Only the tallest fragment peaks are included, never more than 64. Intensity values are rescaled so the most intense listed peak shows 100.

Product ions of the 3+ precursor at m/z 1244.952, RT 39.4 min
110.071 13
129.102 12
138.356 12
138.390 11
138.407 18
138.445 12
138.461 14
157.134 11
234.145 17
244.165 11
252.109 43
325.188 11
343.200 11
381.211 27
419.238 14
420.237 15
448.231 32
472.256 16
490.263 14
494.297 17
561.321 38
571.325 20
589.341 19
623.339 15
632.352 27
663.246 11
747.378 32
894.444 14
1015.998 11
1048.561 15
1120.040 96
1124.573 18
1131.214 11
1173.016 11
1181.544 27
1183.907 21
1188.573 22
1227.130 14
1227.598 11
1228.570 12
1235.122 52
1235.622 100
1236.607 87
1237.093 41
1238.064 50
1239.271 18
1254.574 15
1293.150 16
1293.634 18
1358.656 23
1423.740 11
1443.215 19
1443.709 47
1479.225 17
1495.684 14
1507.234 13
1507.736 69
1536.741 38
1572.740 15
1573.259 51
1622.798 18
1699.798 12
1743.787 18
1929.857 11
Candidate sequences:
1. ALGTFVMGAGLMDPNKMNSSSSLNGKSTAEIEIFSK - good, 90%
Modifications: none; Molecular formula: C160H262N42O54S3; Cleavages seen: 12 of 35; Organism: Akkermansia muciniphila; Precursor neutral mass: 3731.834 Da; Residues whose order the peaks leave open: A1-T4, G8-A9, G10-D13, P14-L23, N24-K26, S27-I31, S35-K36
Assigned peaks:
y1-H2O 129.10
a2 157.13
y2 234.15
b4-H2O 325.19
b4 343.20
y3 381.21
b5-H2O 472.26
b5 490.26
y4 494.30
b6-H2O 571.33
b6 589.34
y5 623.34
y10 1124.57
y23++ 1235.12
y23++ isotope 1235.62
precursor-NH3+++ 1239.27
y13 1423.74
y27++ 1443.22
y27++ isotope 1443.71
y29++ 1507.23
y30++ 1572.74

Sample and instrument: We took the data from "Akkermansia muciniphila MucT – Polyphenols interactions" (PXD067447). Sample from Akkermansia muciniphila ATCC BAA-835. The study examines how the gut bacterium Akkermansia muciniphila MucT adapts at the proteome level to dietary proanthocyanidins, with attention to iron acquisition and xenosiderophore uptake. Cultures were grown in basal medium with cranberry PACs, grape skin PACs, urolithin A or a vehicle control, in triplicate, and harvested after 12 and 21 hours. Experimental condition: strain: MucT (ATCC BAA-835); material: cells; medium: basal medium; treatment: vehicle control; time: 12 h. Protein cleavage by trypsin. Spectra from Orbitrap Exploris 480, fragmentation method HCD.